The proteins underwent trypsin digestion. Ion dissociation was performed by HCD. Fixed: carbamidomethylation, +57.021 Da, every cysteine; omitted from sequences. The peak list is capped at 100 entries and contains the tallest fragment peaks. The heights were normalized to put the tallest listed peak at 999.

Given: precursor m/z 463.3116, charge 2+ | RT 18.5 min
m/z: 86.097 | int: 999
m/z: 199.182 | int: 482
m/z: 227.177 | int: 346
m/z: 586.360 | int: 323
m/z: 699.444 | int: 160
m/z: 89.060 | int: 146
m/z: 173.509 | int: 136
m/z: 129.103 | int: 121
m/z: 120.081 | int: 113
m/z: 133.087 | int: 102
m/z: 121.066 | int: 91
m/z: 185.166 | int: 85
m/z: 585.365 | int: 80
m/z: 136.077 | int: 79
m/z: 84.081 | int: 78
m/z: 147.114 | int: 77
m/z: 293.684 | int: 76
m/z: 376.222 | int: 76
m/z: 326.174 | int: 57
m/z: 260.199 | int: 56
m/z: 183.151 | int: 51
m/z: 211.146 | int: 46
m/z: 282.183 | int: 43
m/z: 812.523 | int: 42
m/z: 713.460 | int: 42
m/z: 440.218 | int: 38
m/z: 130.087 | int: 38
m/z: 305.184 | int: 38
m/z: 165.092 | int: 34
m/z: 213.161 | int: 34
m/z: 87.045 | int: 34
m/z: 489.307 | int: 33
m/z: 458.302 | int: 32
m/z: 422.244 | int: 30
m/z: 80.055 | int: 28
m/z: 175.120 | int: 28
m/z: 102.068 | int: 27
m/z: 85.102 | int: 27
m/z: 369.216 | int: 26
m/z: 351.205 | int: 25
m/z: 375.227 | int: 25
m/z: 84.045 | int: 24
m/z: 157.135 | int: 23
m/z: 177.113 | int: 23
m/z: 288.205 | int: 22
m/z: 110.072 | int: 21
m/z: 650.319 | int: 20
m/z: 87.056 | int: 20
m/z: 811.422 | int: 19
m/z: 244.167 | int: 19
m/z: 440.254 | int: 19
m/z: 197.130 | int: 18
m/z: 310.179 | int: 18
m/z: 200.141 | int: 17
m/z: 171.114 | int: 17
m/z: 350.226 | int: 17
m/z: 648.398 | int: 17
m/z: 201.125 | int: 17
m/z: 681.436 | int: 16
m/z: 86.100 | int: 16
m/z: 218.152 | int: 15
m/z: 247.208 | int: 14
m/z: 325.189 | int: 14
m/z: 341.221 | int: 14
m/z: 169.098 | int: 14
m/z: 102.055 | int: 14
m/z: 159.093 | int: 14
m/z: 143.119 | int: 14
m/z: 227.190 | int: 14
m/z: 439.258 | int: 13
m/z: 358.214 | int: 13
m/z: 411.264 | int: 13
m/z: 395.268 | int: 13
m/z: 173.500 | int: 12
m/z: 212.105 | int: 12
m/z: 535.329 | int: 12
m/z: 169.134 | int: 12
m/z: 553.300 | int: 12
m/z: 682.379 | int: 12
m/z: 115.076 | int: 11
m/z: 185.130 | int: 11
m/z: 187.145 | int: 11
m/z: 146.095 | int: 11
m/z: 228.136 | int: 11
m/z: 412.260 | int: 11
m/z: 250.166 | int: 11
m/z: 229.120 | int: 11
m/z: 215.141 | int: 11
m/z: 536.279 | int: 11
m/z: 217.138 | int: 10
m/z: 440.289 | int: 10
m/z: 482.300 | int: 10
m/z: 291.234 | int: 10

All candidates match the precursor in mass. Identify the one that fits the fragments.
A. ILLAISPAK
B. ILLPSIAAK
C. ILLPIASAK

Candidate C: ILLPIASAK.

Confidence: 0.99
Ions assigned: y1 = 147.11, y2 = 218.15, y3 = 305.18, y4 = 376.22, y5 = 489.31, y6 = 586.36, y6(2+) = 293.68, y7 = 699.44, y7(2+) = 350.23, y8 = 812.52, b2 = 227.18, y1-18 = 129.10, y1-17 = 130.09, y2-18 = 200.14, y2-17 = 201.13, y4-18 = 358.21, y7-18 = 681.44, y7-18(2+) = 341.22, a2 = 199.18, internal-IA-28 = 157.14, internal-LP-28 = 183.15, internal-IA = 185.13, internal-LP = 211.15, internal-PIA = 282.18, internal-PIAS = 369.22, internal-LPIA = 395.27, internal-PIASA = 440.25, imm. K-17 = 84.08, imm. L/I = 86.10